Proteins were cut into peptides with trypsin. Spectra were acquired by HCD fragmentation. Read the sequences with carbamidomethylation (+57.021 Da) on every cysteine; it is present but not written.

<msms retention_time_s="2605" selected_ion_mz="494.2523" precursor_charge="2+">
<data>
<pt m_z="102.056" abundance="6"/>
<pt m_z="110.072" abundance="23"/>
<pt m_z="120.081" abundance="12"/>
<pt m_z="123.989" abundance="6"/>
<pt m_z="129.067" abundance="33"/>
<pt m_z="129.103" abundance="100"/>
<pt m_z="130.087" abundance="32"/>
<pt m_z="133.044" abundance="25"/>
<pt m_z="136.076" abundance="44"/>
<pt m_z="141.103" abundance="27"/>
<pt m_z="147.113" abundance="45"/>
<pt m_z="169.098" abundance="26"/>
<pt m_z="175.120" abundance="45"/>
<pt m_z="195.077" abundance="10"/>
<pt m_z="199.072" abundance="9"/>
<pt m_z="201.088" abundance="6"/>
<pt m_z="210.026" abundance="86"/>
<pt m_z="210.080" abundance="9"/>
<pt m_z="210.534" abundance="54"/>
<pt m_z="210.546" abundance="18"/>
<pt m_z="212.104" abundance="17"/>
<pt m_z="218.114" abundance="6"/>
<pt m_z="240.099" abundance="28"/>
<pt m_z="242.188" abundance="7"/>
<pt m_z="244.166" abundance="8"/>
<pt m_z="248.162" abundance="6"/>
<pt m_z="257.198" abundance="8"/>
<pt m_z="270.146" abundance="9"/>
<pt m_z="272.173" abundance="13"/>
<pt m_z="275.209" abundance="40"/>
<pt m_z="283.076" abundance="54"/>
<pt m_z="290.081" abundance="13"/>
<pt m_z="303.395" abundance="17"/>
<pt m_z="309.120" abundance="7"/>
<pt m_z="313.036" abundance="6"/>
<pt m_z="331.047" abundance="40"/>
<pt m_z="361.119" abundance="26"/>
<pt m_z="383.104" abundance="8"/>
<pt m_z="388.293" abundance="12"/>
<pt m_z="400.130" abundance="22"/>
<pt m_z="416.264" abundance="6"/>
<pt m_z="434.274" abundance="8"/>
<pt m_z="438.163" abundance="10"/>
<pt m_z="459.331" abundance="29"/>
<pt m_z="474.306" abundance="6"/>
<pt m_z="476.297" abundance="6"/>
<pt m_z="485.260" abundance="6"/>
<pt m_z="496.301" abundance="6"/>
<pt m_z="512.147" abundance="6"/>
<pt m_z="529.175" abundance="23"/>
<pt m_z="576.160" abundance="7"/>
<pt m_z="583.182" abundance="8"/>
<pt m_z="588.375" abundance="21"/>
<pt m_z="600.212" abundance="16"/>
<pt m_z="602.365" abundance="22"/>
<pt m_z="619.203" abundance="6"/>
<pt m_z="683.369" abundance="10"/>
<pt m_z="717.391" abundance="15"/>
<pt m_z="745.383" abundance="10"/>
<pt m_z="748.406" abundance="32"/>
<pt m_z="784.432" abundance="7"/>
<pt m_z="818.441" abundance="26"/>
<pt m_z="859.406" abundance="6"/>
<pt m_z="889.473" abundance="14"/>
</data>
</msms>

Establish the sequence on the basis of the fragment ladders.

The precursor appears at m/z 494.2523 with charge 2+; its neutral mass is 986.490 Da.

y ladder as read from the C-terminus, with water plus a proton (19.018) as the base:
y1 147.113: +128.095 = K
y2 275.209: +128.096 = K
y3 388.293: +113.084 = L/I
y4 459.331: +71.038 = A
y5 588.375: +129.044 = E
y6 748.406: +160.031 = C(+57.02)
Interval from the last y ion to the full peptide (MH+): 239.09 = a stretch of undetermined residues

b-ion series, N-terminus onward, starting at 1.007 (a proton):
b 240.099: +239.092 = a stretch of undetermined residues
b 400.130: +160.031 = C(+57.02)
b 529.175: +129.045 = E
b 600.212: +71.037 = A
From: last b ion; to: whole peptide (MH+ - H2O); difference: 369.27 = a stretch of undetermined residues

These singly charged ions give only part of the sequence: {239.092}CEALKK. L = Leu or Ile.

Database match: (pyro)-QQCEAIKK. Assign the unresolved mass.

239.092 Da is (pyro)-QQ, whose residues add up to 239.091.
The peptide's calculated mass is 986.486 Da.

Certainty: 0.99
Peak annotations: y1 (147.113), y2 (275.209), y3 (388.293), y4 (459.331), y5 (588.375), y6 (748.406), b2 (240.099), b3 (400.130), b4 (529.175), b5 (600.212), y1-H2O (129.103), y1-NH3 (130.087), y2-H2O (257.198), b3-NH3 (383.104), b4-NH3 (512.147), b5-NH3 (583.182), a2 (212.104), CEA internal (361.119), Imm-E (102.056), Imm-C(cam) (133.044)